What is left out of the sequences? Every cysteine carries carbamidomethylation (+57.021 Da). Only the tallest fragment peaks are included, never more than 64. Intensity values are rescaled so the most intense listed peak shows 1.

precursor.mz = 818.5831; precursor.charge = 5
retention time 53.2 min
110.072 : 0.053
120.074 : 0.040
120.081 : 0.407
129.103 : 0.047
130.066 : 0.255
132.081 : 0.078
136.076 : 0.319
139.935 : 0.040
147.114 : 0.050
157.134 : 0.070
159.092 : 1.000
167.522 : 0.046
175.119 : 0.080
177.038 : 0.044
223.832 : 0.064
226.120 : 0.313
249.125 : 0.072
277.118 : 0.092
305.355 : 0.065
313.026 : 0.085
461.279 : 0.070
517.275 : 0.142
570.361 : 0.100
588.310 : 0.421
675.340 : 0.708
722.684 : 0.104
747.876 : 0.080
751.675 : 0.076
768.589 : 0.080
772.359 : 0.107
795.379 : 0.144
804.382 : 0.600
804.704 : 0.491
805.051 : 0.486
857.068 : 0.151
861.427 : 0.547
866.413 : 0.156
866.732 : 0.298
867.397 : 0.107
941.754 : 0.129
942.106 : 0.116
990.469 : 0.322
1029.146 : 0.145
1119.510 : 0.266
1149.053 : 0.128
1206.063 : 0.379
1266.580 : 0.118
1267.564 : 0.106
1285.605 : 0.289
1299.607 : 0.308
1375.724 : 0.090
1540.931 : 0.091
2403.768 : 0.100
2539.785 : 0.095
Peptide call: AADAVEDLRWFRANHGPGMAMNWPQFEEWSADLNR picked at isotope +1, probability 90%
Elemental formula: C181H259N53O53S2
Theoretical neutral mass: 4086.8642 Da
Explained intensity: 55%
Backbone bonds with an ion: 12 of 34
Protein: Protein kinase C and casein kinase substrate in neurons protein 2 (PACSIN2, Q9UNF0)
Protein's organism: Homo sapiens
Neutral mass: 4087.879 Da (M+1 peak)
Residues the ladder does not order: A1-A20, P24-Q25, D32-N34
Annotated peaks:
110.072 : 0.053 = imm H
120.074 : 0.040 = unassigned
120.081 : 0.407 = imm F
129.103 : 0.047 = unassigned
130.066 : 0.255 = unassigned
132.081 : 0.078 = unassigned
136.076 : 0.319 = unassigned
139.935 : 0.040 = unassigned
147.114 : 0.050 = unassigned
157.134 : 0.070 = unassigned
159.092 : 1.000 = imm W
167.522 : 0.046 = unassigned
175.119 : 0.080 = y1
177.038 : 0.044 = unassigned
223.832 : 0.064 = unassigned
226.120 : 0.313 = int. PQ
249.125 : 0.072 = int. FE-28
277.118 : 0.092 = int. FE
305.355 : 0.065 = unassigned
313.026 : 0.085 = unassigned
461.279 : 0.070 = unassigned
517.275 : 0.142 = y4
570.361 : 0.100 = unassigned
588.310 : 0.421 = y5
675.340 : 0.708 = y6
722.684 : 0.104 = b20(3+)
747.876 : 0.080 = unassigned
751.675 : 0.076 = unassigned
768.589 : 0.080 = unassigned
772.359 : 0.107 = unassigned
795.379 : 0.144 = unassigned
804.382 : 0.600 = b22(3+)
804.704 : 0.491 = unassigned
805.051 : 0.486 = unassigned
857.068 : 0.151 = unassigned
861.427 : 0.547 = y7
866.413 : 0.156 = b23(3+)
866.732 : 0.298 = unassigned
867.397 : 0.107 = unassigned
941.754 : 0.129 = unassigned
942.106 : 0.116 = unassigned
990.469 : 0.322 = y8
1029.146 : 0.145 = unassigned
1119.510 : 0.266 = y9
1149.053 : 0.128 = b21(2+)
1206.063 : 0.379 = b22(2+)
1266.580 : 0.118 = y10
1267.564 : 0.106 = unassigned
1285.605 : 0.289 = unassigned
1299.607 : 0.308 = unassigned
1375.724 : 0.090 = unassigned
1540.931 : 0.091 = unassigned
2403.768 : 0.100 = unassigned
2539.785 : 0.095 = unassigned

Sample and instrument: Taxon: Homo sapiens. The protease here was trypsin. Fragmentation | HCD.